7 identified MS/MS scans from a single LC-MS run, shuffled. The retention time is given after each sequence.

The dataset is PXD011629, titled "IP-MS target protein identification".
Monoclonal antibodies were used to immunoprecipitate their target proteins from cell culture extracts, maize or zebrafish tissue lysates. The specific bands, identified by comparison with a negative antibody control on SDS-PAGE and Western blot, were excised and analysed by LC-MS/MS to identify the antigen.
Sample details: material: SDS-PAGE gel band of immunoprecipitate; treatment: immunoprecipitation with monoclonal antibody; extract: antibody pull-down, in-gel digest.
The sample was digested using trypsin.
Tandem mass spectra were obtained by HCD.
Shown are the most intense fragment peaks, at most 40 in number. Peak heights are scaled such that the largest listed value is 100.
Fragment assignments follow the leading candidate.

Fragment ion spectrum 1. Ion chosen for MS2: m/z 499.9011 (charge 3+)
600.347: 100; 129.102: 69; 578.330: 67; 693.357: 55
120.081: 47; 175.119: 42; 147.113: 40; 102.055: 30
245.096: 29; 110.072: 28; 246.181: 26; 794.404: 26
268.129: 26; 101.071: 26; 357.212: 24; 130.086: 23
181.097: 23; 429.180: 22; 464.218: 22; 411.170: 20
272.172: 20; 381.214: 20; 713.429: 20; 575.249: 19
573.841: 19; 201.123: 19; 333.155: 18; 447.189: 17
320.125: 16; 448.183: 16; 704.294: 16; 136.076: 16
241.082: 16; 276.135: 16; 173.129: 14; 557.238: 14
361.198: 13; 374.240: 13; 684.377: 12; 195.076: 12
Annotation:
- 147.113: y1 +K
- 246.181: y2 +V
- 374.240: y3 +Q
- 578.330: y5 +GF
- 693.357: y6 +D
- 794.404: y7 +T
- 245.096: b2 +M[+15.9949]P
- 447.189: b4 +TT
- 575.249: b5 +Q
- 704.294: b6 +E
- 129.102: y1-H2O
- 130.086: y1-NH3
- 357.212: y3-NH3
- 181.097: b2-CH4SO
- 429.180: b4-H2O
- 557.238: b5-H2O
- 276.135: internal FQ
- 320.125: internal DGF
- 333.155: internal GFQ
- 448.183: internal DGFQ
- 101.071: imm(Q)
- 102.055: imm(E)
- 120.081: imm(F)
Best hit: M[+15.9949]PTTQETDGFQVK (very high, 99%)
tR = 31.0 min

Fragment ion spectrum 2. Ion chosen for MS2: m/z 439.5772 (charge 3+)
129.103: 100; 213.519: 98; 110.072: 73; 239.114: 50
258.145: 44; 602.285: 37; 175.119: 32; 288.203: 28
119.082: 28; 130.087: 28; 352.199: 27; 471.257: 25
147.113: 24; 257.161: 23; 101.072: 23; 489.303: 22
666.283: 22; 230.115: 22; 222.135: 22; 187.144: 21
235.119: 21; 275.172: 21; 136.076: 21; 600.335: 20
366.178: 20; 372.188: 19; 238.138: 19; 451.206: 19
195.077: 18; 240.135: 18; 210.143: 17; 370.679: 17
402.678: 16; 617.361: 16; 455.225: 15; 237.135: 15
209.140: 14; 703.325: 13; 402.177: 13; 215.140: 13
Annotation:
- 147.113: y1 +K
- 275.172: y2 +Q
- 489.303: y4 +TI
- 617.361: y5 +Q
- 372.188: b4
- 471.257: b5 +V
- 129.103: y1-H2O
- 130.087: y1-NH3
- 257.161: y2-H2O
- 258.145: y2-NH3
- 600.335: y5-NH3
- 101.072: imm(Q)
Best hit: GKGEVTQQTIQK (very high, 99%)
tR = 21.5 min

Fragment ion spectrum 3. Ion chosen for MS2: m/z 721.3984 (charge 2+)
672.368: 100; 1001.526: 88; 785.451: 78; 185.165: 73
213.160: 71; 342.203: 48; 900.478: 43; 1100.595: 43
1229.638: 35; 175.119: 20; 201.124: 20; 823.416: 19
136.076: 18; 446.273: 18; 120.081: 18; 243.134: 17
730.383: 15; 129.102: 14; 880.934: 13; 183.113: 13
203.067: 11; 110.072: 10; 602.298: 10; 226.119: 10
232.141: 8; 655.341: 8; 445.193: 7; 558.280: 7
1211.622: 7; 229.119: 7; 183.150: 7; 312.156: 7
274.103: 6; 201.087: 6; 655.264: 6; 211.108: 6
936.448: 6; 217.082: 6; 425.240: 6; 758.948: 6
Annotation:
- 175.119: y1 +R
- 446.273: y4 +GIT
- 672.368: y6 +PE
- 785.451: y7 +L
- 900.478: y8 +D
- 1001.526: y9 +T
- 1100.595: y10 +V
- 1229.638: y11 +E
- 213.160: b2 +VL
- 342.203: b3 +E
- 655.341: y6-NH3
- 1211.622: y11-H2O
- 185.165: a2
- 183.113: internal VT-H2O
- 201.124: internal VT
- 211.108: internal EV-H2O
- 217.082: internal TD
- 229.119: internal EV
- 243.134: internal LE
- 445.193: internal EVTD
Best hit: VLEVTDLPEGITR (very high, 99%)
tR = 48.8 min

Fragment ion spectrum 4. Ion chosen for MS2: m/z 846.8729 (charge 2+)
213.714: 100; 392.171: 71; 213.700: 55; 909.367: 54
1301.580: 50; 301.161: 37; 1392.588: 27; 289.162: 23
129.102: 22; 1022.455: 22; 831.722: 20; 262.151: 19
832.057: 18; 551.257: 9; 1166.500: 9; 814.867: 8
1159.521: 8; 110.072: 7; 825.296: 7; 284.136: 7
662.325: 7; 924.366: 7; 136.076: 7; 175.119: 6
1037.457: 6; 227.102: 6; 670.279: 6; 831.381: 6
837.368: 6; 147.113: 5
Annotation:
- 175.119: y1 +R
- 392.171: y3 +C[+57.0215]G
- 825.296: y7
- 924.366: y8 +V
- 1037.457: y9 +L
- 1166.500: y10 +E
- 1392.588: y12 +PE
- 301.161: b3 +SGR
- 1301.580: b12
- 284.136: b3-NH3
Best hit: SGRPEELVSC[+57.0215]ADC[+57.0215]GR (very high, 99%)
tR = 28.0 min

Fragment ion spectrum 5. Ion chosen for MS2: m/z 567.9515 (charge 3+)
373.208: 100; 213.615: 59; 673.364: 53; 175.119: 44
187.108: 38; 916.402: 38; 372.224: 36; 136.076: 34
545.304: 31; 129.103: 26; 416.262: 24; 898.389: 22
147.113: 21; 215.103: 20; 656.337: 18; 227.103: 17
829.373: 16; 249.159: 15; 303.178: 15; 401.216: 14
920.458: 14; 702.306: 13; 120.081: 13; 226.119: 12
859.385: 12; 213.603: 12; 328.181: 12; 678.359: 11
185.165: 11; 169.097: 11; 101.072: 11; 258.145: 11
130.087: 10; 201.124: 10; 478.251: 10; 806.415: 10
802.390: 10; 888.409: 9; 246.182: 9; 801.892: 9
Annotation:
- 175.119: y1 +R
- 303.178: y2 +Q
- 416.262: y3 +I
- 545.304: y4 +E
- 673.364: y5 +Q
- 801.892: y13 2+
- 215.103: b2 +VD
- 829.373: b7
- 916.402: b8 +S
- 656.337: y5-NH3
- 328.181: y5-H2O 2+
- 898.389: b8-H2O
- 187.108: a2
- 258.145: a3
- 888.409: a8
- 201.124: internal SI
- 101.072: imm(Q)
- 802.390: y13 2+ 13C
Best hit: VDAREEESIQEIQR (very high, 99%)
tR = 30.3 min

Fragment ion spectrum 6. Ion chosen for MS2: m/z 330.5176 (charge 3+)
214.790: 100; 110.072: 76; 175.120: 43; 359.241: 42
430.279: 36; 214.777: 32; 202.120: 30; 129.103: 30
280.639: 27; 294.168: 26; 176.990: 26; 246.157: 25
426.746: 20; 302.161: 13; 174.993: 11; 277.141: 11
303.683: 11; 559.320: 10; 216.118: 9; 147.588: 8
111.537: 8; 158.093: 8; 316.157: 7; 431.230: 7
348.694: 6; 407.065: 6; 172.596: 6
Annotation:
- 175.120: y1 +R
- 246.157: y2 +A
- 359.241: y3 +L
- 430.279: y4 +A
- 559.320: y5 +E
- 348.694: y6 2+ +H
- 426.746: y7 2+ +R
- 294.168: b2 +HR
- 147.588: b2 2+
- 431.230: b3 +H
- 216.118: b3 2+
- 280.639: b4 2+ +E
- 316.157: b5 2+ +A
- 158.093: y1-NH3
- 277.141: b2-NH3
- 110.072: imm(H)
Best hit: HRHEALAR (very high, 99%)
tR = 19.0 min

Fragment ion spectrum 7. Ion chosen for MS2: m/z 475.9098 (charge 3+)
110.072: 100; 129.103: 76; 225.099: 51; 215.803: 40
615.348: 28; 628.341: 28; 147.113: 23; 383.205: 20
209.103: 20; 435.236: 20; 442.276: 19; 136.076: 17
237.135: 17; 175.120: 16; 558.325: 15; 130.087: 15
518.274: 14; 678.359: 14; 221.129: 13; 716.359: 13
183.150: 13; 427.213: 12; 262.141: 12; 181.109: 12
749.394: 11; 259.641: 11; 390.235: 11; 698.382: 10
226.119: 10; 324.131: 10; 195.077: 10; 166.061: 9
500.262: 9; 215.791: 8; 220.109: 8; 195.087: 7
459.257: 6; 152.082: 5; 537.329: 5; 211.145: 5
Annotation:
- 147.113: y1 +K
- 262.141: y2 +D
- 390.235: y3 +K
- 558.325: y5 +PA
- 615.348: y6 +G
- 225.099: b2 +HS
- 435.236: b4 +PL
- 129.103: y1-H2O
- 130.087: y1-NH3
- 698.382: y7-CH4SO
- 518.274: b5-H2O
- 259.641: b5-H2O 2+
- 183.150: internal PL-CO
- 211.145: internal PL
- 226.119: internal GPA
- 110.072: imm(H)
Best hit: HSPLTQM[+15.9949]GPAKDK (very high, 99%)
tR = 20.9 min